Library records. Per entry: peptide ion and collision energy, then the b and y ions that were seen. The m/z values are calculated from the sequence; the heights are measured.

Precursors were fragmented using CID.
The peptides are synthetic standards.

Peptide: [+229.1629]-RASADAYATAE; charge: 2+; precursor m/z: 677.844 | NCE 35
1207.6268(1) b10
1136.5897(6) b9
1035.5421(20) b8
964.5049(10) b7
898.3788(2) y9
801.4417(8) b6
730.4045(40) b5
625.2828(100) y6
615.3776(17) b4
604.3171(62) b10^2
568.7985(55) b9^2
554.2457(6) y5
544.3405(4) b3
518.2747(43) b8^2
482.7561(11) b7^2
457.3084(2) b2
401.2245(8) b6^2
391.1823(3) y4
386.2713(3) b1
365.7059(34) b5^2
320.1452(4) y3
219.0975(2) y2

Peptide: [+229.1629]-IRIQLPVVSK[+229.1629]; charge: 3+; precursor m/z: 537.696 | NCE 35
1235.8037(2) b9
1148.7717(6) b8
1112.7241(1) y8
1049.7032(10) b7
999.6400(1) y7
871.5814(5) y6
853.5821(21) b5
758.4974(75) y5
740.4980(12) b4
661.4446(23) y4
634.9162(3) y9^2
618.4055(16) b9^2
612.4395(4) b3
574.8895(47) b8^2
562.3762(100) y3
525.3553(57) b7^2
500.3236(1) y7^2
499.3554(2) b2
475.8211(67) b6^2
463.3078(89) y2
436.2943(3) y6^2
427.2947(39) b5^2
379.7523(15) y5^2
376.2757(20) y1
370.7527(44) b4^2
343.2543(2) b1
306.7234(7) b3^2
281.6917(2) y3^2
250.1813(5) b2^2

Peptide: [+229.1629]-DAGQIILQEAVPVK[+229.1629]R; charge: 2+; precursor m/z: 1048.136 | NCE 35
1921.1522(15) b14
1751.0741(11) y14
1680.0370(6) y13
1623.0155(4) y12
1563.8944(2) b13
1494.9569(16) y11
1464.8259(1) b12
1381.8728(40) y10
1367.7732(62) b11
1268.7048(77) b10
1197.6677(32) b9
1155.7047(27) y8
1068.6251(16) b8
1027.6461(23) y7
961.0798(16) b14^2
940.5665(34) b7
898.6036(49) y6
876.0406(99) y14^2
840.5221(6) y13^2
827.5665(67) y5
812.0114(8) y12^2
747.9821(4) y11^2
728.4980(100) y4
714.3984(54) b5
691.4401(7) y10^2
634.8980(1) y9^2
631.4453(4) y3
601.3143(46) b4
578.3560(2) y8^2
532.3768(4) y2
514.3267(3) y7^2
473.2557(11) b3
416.2343(7) b2
345.1971(10) b1

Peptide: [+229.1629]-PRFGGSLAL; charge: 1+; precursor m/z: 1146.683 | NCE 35
1015.5886(100) b8
944.5515(29) b7
831.4675(15) b6
820.4676(4) y8
744.4354(9) b5
687.4139(8) b4
630.3925(8) b3
483.3241(23) b2

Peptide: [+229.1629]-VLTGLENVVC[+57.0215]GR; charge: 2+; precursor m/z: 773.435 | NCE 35
1371.7504(8) b11
1314.7289(5) b10
1217.6307(100) y11
1154.6982(30) b9
1104.5466(74) y10
1055.6299(31) b8
1003.4990(60) y9
956.5614(28) b7
946.4775(14) y8
842.5185(38) b6
833.3934(22) y7
713.4759(28) b5
704.3508(49) y6
600.3918(23) b4
590.3079(8) y5
543.3704(30) b3
491.2395(13) y4
473.7424(1) y8^2
442.3227(45) b2
392.1711(9) y3
329.2386(56) b1
232.1404(2) y2

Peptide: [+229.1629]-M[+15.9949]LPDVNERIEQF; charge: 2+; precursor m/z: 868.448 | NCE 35
1359.6903(22) y11
1246.6062(78) y10
1044.5233(11) b7
1034.5265(100) y8
801.4378(11) b5
785.9084(56) b11^2
721.8792(33) b10^2
702.3694(44) b4
692.3726(22) y5
490.2897(11) b2
377.2056(11) b1